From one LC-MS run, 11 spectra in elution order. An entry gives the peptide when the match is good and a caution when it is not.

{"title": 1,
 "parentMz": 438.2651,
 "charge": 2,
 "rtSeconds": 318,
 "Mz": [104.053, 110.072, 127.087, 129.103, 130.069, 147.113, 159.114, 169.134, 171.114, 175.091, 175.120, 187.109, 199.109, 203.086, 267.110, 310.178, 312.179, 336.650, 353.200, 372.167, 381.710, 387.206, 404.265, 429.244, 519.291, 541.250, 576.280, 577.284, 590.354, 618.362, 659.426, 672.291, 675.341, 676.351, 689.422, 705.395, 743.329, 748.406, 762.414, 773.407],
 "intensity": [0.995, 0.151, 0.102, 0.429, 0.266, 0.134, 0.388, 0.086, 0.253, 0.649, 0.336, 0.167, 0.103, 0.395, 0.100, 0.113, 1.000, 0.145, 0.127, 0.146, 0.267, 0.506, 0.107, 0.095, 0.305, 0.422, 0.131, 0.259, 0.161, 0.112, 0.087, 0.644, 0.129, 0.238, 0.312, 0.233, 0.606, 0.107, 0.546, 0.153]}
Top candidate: SVVVDKTK - strong, 90%
Molecular formula: C38H70N10O13
Bonds covered: 3 of 7
Measured neutral mass: 874.516 Da
Peak assignments: 129.103: y1-H2O; 147.113: y1; 159.114: a2; 187.109: b2; 590.354: y5; 689.422: y6

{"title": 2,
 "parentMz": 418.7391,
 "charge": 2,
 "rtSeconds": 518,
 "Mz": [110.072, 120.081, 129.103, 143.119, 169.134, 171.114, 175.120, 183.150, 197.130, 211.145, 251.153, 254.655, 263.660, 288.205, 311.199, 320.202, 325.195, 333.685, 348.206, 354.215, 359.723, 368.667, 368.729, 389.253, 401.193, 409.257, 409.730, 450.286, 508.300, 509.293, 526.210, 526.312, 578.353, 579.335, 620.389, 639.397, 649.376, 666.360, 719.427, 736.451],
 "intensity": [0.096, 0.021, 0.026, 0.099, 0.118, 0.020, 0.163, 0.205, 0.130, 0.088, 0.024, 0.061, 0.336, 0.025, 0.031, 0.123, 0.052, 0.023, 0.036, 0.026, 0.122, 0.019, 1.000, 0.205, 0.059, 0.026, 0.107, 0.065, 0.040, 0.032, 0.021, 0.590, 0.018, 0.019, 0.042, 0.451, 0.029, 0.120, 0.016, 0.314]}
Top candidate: ESGLFRK - strong, 90%
Molecular formula: C37H61N11O11
Bonds covered: 3 of 6
Measured neutral mass: 835.464 Da
Peak assignments: 120.081: Imm-F; 129.103: y1-H2O; 354.215: y6^2+; 409.730: precursor-H2O^2+; 450.286: y3; 620.389: y5
Further peaks fit a co-eluting peptide: VPLHTLR, 2+, precursor 418.26. Ions: 175.120: y1; 197.130: b2; 288.205: y2; 389.253: y3; 526.312: y4; 639.397: y5; 736.451: y6

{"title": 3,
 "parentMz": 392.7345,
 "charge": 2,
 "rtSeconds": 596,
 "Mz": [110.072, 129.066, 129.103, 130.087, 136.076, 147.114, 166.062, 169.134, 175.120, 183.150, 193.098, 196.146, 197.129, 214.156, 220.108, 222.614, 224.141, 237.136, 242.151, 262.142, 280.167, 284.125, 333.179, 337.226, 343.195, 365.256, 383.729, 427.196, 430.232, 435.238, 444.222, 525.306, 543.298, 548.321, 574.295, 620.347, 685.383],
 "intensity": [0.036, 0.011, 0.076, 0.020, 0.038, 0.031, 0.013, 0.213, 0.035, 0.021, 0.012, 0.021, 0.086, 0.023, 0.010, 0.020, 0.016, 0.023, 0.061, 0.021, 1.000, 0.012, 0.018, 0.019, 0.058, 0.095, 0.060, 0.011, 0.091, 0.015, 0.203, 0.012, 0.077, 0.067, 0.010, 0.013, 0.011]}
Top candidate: QILPADK - very strong, 99%
Molecular formula: C35H61N9O11
Bonds covered: 5 of 6
Measured neutral mass: 783.454 Da
Peak assignments: 129.103: y1-H2O; 130.087: y1-NH3; 147.114: y1; 214.156: a2; 224.141: b2-H2O; 242.151: b2; 262.142: y2; 333.179: y3; 337.226: b3-H2O; 383.729: precursor-H2O^2+; 430.232: y4; 525.306: y5-H2O; 620.347: b6-H2O

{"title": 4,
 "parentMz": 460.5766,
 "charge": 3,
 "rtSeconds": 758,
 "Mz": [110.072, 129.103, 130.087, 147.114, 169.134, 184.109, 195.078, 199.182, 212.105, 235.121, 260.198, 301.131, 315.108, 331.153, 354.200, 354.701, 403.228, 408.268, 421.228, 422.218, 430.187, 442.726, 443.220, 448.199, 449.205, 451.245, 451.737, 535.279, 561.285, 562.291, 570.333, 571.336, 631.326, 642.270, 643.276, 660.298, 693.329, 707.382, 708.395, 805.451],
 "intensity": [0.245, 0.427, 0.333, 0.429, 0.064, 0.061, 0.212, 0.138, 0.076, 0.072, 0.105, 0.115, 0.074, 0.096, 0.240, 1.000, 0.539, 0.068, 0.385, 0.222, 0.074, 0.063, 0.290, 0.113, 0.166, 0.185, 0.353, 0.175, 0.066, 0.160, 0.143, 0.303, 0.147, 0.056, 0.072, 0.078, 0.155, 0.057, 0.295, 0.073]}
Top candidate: GGPVTVTHPEMVR - strong, 90%
Molecular formula: C59H98N18O18S
Bonds covered: 3 of 12
Measured neutral mass: 1378.708 Da
Peak assignments: 110.072: Imm-H; 184.109: a3; 212.105: b3; 535.279: y9^2+; 631.326: y5

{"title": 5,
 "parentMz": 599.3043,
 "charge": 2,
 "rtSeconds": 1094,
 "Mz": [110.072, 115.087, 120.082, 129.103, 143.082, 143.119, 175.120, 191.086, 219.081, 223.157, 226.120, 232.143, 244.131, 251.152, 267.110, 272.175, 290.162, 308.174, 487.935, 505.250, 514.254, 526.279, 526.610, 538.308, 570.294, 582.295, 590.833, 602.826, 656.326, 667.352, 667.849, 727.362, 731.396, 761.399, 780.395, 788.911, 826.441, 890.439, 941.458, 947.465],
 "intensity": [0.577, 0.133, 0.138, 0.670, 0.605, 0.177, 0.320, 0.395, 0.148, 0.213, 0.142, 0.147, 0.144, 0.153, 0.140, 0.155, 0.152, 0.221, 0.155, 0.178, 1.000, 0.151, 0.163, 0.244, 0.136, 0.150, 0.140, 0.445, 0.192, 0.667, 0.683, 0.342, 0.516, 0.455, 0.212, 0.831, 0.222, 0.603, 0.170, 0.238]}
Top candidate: GIHETEGWLR - strong, 90%
Molecular formula: C53H80N16O16
Bonds covered: 4 of 9
Measured neutral mass: 1196.594 Da
Peak assignments: 110.072: Imm-H; 143.119: a2; 175.120: y1; 290.162: b3-H2O; 308.174: b3; 505.250: y8-H2O^2+; 514.254: y8^2+; 761.399: y6; 890.439: y7

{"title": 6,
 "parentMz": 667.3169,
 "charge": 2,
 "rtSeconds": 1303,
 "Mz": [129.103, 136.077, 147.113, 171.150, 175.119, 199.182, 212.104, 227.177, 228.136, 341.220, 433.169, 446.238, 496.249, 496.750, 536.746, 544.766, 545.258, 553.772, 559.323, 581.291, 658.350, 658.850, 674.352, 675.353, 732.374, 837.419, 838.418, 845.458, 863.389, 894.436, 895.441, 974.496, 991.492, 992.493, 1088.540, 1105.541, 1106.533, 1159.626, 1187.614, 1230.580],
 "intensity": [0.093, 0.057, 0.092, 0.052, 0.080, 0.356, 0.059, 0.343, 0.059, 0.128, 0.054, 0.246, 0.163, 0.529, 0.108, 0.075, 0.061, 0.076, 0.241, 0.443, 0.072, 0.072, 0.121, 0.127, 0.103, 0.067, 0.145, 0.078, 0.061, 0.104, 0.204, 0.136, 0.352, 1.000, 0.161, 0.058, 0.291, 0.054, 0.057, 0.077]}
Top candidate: GDFREDLYYR - weak, 60%
Measured neutral mass: 1332.619 Da
Peak assignments: 136.077: Imm-Y; 175.119: y1; 581.291: y8^2+
Further peaks fit a co-eluting peptide: ILNPGYDLPSSR, 2+, precursor 666.35. Ions: 227.177: b2; 341.220: b3; 446.238: y4; 559.323: y5; 894.436: y8

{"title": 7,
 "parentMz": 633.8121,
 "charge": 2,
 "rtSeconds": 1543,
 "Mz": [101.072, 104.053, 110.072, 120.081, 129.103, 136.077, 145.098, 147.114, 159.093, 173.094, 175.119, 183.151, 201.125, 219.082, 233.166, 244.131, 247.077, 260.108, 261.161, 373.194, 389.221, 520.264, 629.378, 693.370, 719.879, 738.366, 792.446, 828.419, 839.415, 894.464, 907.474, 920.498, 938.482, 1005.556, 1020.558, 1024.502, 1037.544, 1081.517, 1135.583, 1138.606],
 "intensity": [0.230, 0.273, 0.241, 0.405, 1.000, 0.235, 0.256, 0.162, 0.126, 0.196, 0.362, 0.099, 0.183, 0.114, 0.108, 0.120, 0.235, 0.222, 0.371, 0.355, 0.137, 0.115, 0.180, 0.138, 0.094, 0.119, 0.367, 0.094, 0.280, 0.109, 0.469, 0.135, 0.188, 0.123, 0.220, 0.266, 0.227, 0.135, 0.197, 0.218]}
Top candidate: MDIDYNLVQR - very strong, 99%
Molecular formula: C54H87N15O18S
Bonds covered: 6 of 9
Measured neutral mass: 1265.610 Da
Peak assignments: 101.072: Imm-Q; 104.053: Imm-M; 136.077: Imm-Y; 175.119: y1; 219.082: a2; 247.077: b2; 629.378: y5; 792.446: y6; 907.474: y7; 1020.558: y8; 1135.583: y9

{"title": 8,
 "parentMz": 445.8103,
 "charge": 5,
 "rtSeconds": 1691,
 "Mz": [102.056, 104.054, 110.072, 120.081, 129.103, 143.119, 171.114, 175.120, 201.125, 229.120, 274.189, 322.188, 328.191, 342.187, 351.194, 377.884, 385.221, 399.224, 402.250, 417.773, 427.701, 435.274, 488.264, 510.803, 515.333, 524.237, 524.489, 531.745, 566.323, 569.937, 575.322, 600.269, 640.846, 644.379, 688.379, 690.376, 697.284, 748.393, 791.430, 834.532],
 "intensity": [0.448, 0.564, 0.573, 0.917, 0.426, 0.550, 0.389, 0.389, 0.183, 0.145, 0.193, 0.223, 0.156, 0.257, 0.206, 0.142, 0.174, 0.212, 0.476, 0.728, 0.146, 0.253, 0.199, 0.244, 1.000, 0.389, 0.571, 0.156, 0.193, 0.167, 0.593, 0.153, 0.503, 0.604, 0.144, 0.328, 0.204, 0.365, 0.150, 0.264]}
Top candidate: IEEFHQEIHDMDEHLFR - strong, 90%
Molecular formula: C98H141N27O31S
Bonds covered: 6 of 16
Measured neutral mass: 2224.015 Da
Peak assignments: 102.056: Imm-E; 104.054: Imm-M; 110.072: Imm-H; 120.081: Imm-F; 175.120: y1; 322.188: y2; 342.187: y5-H2O^2+; 351.194: y5^2+; 435.274: y3; 531.745: y8^2+; 600.269: y9^2+

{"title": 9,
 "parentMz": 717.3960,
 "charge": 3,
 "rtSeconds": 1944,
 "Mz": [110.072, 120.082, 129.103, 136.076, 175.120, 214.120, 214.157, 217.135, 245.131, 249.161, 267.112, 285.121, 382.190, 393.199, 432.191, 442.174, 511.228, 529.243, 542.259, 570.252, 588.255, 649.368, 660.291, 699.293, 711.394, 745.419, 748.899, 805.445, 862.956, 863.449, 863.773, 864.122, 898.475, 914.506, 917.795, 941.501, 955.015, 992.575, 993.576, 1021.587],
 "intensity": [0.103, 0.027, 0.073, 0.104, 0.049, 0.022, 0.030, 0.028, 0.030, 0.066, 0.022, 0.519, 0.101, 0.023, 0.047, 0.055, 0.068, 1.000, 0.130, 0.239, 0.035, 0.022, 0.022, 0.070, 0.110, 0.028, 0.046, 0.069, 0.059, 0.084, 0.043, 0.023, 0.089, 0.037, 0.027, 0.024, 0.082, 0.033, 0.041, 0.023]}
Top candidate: QLLADLGTRPSVYYLAVDR - strong, 90%
Molecular formula: C97H156N26O29
Bonds covered: 6 of 18
Measured neutral mass: 2149.166 Da
Peak assignments: 136.076: Imm-Y; 175.120: y1; 214.157: a2; 748.899: y13^2+; 805.445: y14^2+; 862.956: y15^2+; 898.475: y16^2+; 955.015: y17^2+

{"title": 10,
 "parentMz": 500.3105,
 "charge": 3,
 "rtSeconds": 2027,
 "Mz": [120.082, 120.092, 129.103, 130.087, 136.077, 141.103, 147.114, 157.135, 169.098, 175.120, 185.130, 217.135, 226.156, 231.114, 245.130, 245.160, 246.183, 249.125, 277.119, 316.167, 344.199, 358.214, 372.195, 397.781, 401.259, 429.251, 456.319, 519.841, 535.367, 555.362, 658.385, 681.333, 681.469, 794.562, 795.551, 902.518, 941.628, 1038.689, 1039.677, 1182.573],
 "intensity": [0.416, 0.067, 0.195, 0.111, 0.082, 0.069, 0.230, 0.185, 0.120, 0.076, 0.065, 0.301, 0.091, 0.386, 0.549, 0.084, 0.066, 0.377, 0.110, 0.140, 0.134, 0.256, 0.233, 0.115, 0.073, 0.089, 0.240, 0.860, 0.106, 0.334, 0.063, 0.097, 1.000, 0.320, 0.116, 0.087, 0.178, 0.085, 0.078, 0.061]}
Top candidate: EFLAPFLPKPLVK - very strong, 99%
Molecular formula: C76H119N15O16
Bonds covered: 9 of 12
Measured neutral mass: 1497.910 Da
Peak assignments: 120.082: Imm-F; 129.103: y1-H2O; 130.087: y1-NH3; 141.103: int. AP-CO; 147.114: y1; 157.135: int. LA-CO; 169.098: int. AP; 185.130: int. LA; 217.135: int. PF-CO; 226.156: int. PK; 245.130: int. PF; 246.183: y2; 249.125: a2; 277.119: b2; 316.167: int. APF; 358.214: int. PFL; 372.195: b3-H2O; 397.781: y7^2+; 429.251: int. FLAP; 456.319: y4; 519.841: y9^2+; 535.367: int. PKPLV; 555.362: y10^2+; 681.469: y6; 794.562: y7; 941.628: y8; 1038.689: y9

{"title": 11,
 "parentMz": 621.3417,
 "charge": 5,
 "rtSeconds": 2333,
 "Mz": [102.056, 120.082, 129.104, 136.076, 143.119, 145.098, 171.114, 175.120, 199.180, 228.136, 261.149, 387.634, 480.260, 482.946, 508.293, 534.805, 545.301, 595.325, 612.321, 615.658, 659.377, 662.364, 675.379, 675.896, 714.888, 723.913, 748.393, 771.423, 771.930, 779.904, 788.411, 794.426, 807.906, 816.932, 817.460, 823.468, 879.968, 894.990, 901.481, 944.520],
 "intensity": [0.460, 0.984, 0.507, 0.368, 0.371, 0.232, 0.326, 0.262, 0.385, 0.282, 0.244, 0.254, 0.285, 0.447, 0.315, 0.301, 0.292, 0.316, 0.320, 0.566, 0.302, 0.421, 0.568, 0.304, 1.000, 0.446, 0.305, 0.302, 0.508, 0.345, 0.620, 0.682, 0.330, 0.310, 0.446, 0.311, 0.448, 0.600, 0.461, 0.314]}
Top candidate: LIQDGDYISIPVGVGEPPALLTALSDHRR - strong, 90%
Molecular formula: C138H224N38O43
Bonds covered: 8 of 28
Measured neutral mass: 3101.672 Da
Peak assignments: 102.056: Imm-E; 136.076: Imm-Y; 175.120: y1; 199.180: a2; 482.946: y13^3+; 534.805: y9^2+; 662.364: y19^3+; 675.379: y12^2+; 723.913: y13^2+; 816.932: y15^2+; 894.990: y17^2+; 944.520: y18^2+

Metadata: Origin (species): Acididesulfobacillus acetoxydans. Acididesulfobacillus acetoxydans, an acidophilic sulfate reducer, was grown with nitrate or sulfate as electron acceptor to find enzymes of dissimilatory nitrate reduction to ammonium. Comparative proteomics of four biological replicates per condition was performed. Sample details: strain: DSM 29876; material: cells; medium: anoxic basal medium with glycerol and yeast extract; time: mid-exponential phase; treatment: nitrate as electron acceptor (20 mM nitrate). The proteins were cleaved with trypsin. Instrument used: Orbitrap Exploris 480. Fragmentation used: HCD.